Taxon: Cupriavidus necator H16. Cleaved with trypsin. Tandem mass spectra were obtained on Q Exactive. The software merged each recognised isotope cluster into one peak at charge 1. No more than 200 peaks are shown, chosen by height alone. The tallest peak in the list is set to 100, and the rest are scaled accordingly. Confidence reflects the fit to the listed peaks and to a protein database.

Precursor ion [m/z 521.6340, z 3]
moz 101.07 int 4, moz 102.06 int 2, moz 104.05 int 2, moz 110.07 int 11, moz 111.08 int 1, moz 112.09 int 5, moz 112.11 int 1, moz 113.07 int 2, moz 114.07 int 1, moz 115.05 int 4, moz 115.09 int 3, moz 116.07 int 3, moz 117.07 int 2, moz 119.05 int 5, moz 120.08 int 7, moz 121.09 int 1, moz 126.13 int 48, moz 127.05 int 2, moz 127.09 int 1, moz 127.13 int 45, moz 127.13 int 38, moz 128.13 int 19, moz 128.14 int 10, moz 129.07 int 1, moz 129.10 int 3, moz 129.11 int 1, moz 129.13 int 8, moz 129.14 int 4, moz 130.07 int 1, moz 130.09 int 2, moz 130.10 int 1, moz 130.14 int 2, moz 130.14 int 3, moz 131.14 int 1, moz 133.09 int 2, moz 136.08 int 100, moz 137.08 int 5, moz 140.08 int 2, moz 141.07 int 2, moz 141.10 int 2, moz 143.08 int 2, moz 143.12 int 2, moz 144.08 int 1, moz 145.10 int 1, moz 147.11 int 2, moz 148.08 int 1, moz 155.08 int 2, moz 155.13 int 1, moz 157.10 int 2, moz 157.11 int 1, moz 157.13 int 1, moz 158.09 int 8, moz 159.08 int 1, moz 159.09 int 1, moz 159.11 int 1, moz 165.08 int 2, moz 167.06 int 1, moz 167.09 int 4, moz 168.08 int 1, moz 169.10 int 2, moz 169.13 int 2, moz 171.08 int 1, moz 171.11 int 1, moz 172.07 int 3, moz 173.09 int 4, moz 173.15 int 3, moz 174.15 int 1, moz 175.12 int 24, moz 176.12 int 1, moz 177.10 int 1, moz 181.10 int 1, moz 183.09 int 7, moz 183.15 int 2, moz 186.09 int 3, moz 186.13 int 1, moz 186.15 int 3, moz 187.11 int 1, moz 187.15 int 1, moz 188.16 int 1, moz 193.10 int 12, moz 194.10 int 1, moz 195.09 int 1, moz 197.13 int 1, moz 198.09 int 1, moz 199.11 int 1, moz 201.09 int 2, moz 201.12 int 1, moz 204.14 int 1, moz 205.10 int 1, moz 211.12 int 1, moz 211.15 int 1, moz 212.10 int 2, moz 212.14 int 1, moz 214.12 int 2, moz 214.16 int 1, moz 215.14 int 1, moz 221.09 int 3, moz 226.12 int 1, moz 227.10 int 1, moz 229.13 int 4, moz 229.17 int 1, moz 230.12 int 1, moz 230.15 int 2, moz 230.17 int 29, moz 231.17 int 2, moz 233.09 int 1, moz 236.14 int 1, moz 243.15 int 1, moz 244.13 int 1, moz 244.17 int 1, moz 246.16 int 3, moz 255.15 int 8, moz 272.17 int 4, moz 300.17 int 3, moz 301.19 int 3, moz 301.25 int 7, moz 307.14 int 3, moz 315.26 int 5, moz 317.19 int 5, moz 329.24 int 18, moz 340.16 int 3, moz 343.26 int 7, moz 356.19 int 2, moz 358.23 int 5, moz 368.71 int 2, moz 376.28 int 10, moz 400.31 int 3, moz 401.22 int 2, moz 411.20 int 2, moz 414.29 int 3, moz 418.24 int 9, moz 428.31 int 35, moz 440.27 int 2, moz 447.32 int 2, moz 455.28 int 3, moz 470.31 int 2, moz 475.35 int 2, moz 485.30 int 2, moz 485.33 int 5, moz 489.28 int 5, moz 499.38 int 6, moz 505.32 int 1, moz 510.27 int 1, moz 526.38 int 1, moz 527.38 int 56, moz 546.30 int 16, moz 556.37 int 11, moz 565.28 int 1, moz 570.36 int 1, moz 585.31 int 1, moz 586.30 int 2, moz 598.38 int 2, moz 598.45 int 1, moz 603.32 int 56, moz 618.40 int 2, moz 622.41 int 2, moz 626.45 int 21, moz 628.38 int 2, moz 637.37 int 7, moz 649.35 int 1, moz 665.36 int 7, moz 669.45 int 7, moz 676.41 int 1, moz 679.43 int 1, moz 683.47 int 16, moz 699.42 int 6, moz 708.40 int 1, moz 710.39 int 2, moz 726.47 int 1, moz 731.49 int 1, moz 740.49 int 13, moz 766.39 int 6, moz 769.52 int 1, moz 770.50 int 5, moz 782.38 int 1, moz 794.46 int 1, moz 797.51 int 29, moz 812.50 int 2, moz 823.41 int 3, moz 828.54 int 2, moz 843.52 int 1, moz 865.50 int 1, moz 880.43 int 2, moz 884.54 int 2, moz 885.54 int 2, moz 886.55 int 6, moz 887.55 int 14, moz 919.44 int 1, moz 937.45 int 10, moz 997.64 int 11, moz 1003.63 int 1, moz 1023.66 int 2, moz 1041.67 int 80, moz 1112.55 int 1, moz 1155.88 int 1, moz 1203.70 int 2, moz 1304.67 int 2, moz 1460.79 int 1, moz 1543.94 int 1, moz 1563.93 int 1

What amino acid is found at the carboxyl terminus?
R, arginine.

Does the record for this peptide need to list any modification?
Yes. Modification list: a TMT 6/10/11-plex tag on the N-terminus.

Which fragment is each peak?
136.08: immonium Y, 527.38: b3, 603.32: y7, 126.13: reporter ion, 127.13: reporter ion, 127.13: reporter ion, 428.31: b2, 797.51: b7, 230.17: whole tag, 175.12: y1, 626.45: b4, 128.13: reporter ion, 329.24: b1, 683.47: b5, 546.30: y6, 740.49: b6, 193.10: GY-CO internal, 128.14: reporter ion, 937.45: y11, 418.24: y4, 129.13: reporter ion, 158.09: y1-NH3, 301.25: a1, 766.39: y8, 499.38: a3, 489.28: y5, 137.08: immonium Y iso1, 317.19: y3, 112.09: immonium R-NH3, 101.07: GA-CO internal, 229.13: y2-NH3, 129.14: reporter ion, 173.09: AT internal, 115.05: GG internal, 221.09: GY internal, 129.10: VG-CO internal, 823.41: y9, 115.09: AA-CO internal, 246.16: y2, 400.31: a2, 172.07: GGG internal, 130.14: reporter ion, 186.09: GGA internal, 300.17: y3-NH3, 214.12: VGG internal, 231.17: whole tag iso1, 155.08: AT-H2O internal, 401.22: y4-NH3, 880.43: y10, 212.10: GAT-H2O internal, 157.10: VG internal, 130.14: reporter ion, 586.30: y7-NH3, 143.08: AA internal, 585.31: y7-H2O, 769.52: a7, 129.07: GA internal, 176.12: y1 iso1, 157.11: y1-H2O, 145.10: AT-CO internal, 131.14: reporter ion, 598.45: a4, 244.13: ATA internal, 230.12: GAT internal, 226.12: ATA-H2O internal, 919.44: y11-H2O, 194.10: GY-CO internal iso1, 236.14: y5-H2O²⁺, 129.11: immonium R

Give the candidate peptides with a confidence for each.
[TMT6plex]-VVVVGGGYGGATAAR (99%)